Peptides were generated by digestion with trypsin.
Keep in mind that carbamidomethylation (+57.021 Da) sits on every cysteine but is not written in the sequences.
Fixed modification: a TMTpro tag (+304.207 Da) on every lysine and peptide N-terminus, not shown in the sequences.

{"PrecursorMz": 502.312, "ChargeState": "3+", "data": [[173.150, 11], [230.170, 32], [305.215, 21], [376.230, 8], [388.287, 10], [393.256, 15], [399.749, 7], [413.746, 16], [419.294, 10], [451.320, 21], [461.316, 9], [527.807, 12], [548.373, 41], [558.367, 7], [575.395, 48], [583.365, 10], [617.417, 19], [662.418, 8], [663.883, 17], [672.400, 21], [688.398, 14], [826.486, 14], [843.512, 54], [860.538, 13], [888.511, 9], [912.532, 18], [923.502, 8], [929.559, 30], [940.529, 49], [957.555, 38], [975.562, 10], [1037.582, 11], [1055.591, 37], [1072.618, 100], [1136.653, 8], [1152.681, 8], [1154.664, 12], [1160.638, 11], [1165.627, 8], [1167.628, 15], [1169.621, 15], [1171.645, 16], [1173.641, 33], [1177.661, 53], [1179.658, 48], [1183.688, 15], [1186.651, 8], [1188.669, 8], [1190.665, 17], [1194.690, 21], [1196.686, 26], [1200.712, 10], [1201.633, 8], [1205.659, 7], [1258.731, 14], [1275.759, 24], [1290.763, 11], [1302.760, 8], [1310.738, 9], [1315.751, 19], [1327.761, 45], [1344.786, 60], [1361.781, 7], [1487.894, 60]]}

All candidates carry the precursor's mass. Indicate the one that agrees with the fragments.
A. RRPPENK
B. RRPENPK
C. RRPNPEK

Option B. b and y ions with a match: 5 for A, 9 for B and 5 for C.

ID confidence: 95%
Assignments: tag ion = 305.215 | b4-NH3(2+) = 413.746 | y1 = 451.320 | b1 = 461.316 | b6(2+) = 527.807 | y2 = 548.373 | b2 = 617.417 | y3 = 662.418 | b4-NH3 = 826.486 | b4 = 843.512 | y5 = 888.511 | a5 = 929.559 | b5-NH3 = 940.529 | b5 = 957.555 | b6-NH3 = 1037.582